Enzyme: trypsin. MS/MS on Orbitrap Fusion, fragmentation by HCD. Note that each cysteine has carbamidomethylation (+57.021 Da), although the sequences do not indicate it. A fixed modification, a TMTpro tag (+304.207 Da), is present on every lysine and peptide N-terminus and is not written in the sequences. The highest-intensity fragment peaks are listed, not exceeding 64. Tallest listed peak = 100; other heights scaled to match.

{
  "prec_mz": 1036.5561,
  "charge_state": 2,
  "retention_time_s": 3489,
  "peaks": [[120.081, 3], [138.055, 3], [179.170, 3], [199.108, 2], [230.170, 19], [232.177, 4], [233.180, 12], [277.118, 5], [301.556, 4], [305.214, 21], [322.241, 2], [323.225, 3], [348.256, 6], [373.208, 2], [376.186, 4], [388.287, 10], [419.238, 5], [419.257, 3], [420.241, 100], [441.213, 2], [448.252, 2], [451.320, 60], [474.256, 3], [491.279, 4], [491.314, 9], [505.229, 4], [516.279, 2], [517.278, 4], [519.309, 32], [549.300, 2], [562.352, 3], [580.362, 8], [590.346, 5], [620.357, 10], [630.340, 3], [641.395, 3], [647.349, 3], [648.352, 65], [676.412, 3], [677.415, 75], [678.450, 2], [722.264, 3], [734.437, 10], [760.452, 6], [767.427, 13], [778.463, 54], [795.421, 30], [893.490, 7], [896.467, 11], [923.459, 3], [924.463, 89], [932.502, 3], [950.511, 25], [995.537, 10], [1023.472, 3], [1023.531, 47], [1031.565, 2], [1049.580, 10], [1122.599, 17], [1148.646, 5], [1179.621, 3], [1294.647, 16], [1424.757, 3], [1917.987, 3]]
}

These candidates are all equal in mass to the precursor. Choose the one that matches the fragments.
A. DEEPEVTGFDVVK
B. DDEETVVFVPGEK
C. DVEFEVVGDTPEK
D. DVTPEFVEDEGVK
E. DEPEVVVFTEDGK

C.

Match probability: 99%
Interpreted peaks: y1 451.32 | y2 580.36 | y3 677.42 | y4 778.46 | y5 893.49 | y6 950.51 | y7 1049.58 | y8 1148.65 | y10 1424.76 | b1 420.24 | b2 519.31 | b3 648.35 | b4 795.42 | b5 924.46 | b6 1023.53 | b7 1122.60 | b8 1179.62 | b9 1294.65 | y2-H2O 562.35 | y4-H2O 760.45 | y6-H2O 932.50 | y7-H2O 1031.57 | b3-H2O 630.34 | a2 491.31 | a3 620.36 | a4 767.43 | a5 896.47 | a6 995.54 | internal-TP 199.11 | internal-EF 277.12 | internal-VEF 376.19 | internal-VEFE 505.23 | immonium F 120.08 | tag ion 305.21